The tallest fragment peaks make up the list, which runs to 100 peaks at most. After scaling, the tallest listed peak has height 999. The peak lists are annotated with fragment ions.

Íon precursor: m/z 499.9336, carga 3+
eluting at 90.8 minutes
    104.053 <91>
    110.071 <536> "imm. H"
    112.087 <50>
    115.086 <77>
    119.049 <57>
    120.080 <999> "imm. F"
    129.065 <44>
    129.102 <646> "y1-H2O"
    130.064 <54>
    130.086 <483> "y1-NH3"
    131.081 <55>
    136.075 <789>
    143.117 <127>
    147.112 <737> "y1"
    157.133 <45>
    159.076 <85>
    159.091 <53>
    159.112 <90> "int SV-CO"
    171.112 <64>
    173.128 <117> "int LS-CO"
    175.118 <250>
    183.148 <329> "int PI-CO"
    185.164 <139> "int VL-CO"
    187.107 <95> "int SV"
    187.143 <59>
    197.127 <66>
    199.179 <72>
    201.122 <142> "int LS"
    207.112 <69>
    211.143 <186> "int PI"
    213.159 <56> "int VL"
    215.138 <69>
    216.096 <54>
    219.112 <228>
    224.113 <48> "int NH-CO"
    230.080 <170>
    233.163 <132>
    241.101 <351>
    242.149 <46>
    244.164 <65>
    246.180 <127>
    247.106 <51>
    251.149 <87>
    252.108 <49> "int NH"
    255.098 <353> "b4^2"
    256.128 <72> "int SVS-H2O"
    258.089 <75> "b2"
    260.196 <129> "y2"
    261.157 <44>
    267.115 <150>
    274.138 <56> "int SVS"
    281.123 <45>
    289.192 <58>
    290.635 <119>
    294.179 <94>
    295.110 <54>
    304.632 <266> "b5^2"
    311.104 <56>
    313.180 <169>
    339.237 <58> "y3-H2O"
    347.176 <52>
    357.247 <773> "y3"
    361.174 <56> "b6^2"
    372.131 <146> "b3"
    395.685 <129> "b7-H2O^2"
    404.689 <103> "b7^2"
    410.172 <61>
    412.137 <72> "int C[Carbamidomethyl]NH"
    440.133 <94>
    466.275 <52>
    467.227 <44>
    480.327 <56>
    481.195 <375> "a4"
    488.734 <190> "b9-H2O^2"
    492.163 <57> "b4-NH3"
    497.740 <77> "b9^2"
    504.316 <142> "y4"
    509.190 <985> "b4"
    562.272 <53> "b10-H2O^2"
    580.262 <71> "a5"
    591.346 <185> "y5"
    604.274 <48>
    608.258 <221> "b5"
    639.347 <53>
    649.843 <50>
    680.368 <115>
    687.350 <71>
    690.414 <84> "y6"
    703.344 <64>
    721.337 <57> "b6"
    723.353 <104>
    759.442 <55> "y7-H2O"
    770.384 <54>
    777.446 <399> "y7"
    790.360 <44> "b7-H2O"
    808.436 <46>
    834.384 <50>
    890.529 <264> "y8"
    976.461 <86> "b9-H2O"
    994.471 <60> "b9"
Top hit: PC[Carbamidomethyl]NHVLSVSFPIK
Estimated probability: 99%
Precursor mass error: -1.3 ppm
Intensity explained: 66%
Bond coverage: 11 of 12
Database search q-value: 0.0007
Residues whose order the peaks leave open: P1-C2

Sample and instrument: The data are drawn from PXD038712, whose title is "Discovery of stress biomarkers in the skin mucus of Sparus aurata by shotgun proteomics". The sample is from Sparus aurata. Sample details: material: skin mucus; treatment: hypoxia. The peptides result from digestion with trypsin. Source instrument: Q Exactive.